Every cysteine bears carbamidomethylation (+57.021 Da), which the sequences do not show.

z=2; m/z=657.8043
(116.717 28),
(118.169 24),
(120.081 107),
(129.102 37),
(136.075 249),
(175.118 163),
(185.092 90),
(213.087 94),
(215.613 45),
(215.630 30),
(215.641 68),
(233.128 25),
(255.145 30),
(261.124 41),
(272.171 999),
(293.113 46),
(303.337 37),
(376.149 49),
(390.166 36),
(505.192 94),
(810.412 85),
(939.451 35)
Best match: DPYEFYIDPR
Estimated confidence: firm, 99%
Calculated mass: 1313.5928 Da
Matched intensity: 89%
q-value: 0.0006
Neutral mass: 1313.594 Da
Fragment matches:
175.118 y1
272.171 y2
810.412 y6
939.451 y7
213.087 b2
376.149 b3
505.192 b4
255.145 y2-NH3
185.092 a2
233.128 int PY-CO
261.124 int PY
293.113 int YE
390.166 int PYE
120.081 imm. F
136.075 imm. Y

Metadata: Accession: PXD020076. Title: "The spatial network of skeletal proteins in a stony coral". The sample comes from Stylophora pistillata. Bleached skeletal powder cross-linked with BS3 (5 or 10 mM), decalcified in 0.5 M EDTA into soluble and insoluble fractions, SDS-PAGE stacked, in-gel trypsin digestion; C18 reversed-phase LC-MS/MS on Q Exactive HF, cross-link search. Digestion: trypsin. Instrument used: Q Exactive HF.